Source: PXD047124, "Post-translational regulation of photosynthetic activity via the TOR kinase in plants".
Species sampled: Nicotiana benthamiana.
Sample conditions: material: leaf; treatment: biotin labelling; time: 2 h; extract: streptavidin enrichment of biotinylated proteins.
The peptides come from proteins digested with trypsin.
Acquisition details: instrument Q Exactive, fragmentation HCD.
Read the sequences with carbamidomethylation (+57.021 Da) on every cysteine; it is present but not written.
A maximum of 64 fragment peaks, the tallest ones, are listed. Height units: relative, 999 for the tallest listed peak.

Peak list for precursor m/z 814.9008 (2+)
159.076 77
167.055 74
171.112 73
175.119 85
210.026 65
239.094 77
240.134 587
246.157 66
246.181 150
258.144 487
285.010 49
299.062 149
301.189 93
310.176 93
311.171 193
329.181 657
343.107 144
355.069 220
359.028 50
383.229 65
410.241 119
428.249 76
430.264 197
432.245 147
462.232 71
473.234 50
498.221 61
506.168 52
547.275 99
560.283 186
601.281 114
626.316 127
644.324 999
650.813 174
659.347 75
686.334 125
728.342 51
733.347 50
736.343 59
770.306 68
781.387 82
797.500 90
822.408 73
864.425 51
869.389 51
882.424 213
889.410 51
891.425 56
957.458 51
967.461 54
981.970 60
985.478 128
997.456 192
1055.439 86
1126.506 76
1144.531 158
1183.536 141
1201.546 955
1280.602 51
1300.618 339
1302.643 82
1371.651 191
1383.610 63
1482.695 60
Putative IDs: {"GTVAVGFDTHPN[Deamidated]GEVK": "99%"}
Mods: deamidation on N12
Formula: C71H109N19O25
Explained intensity: 73%
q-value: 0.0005
Observed mass: 1627.787 Da
Residues the ladder does not order: G1-T2, G13-E14
Peak annotations:
159.076 77 b2
167.055 74 ?
171.112 73 int(VA)
175.119 85 ?
210.026 65 ?
239.094 77 ?
240.134 587 b3-H2O
246.157 66 ?
246.181 150 y2
258.144 487 b3
285.010 49 ?
299.062 149 ?
301.189 93 a4
310.176 93 ?
311.171 193 b4-H2O
329.181 657 b4
343.107 144 ?
355.069 220 ?
359.028 50 ?
383.229 65 ?
410.241 119 b5-H2O
428.249 76 b5
430.264 197 ?
432.245 147 y4
462.232 71 ?
473.234 50 ?
498.221 61 int(PN[Deamidated]GEV)
506.168 52 ?
547.275 99 y5
560.283 186 ?
601.281 114 y11++
626.316 127 y6-H2O
644.324 999 y6
650.813 174 y12++
659.347 75 ?
686.334 125 y13++
728.342 51 ?
733.347 50 ?
736.343 59 ?
770.306 68 ?
781.387 82 y7
797.500 90 ?
822.408 73 ?
864.425 51 y8-H2O
869.389 51 ?
882.424 213 y8
889.410 51 ?
891.425 56 ?
957.458 51 ?
967.461 54 b10-H2O
981.970 60 ?
985.478 128 b10
997.456 192 y9
1055.439 86 ?
1126.506 76 y10-H2O
1144.531 158 y10
1183.536 141 y11-H2O
1201.546 955 y11
1280.602 51 ?
1300.618 339 y12
1302.643 82 ?
1371.651 191 y13
1383.610 63 b14
1482.695 60 b15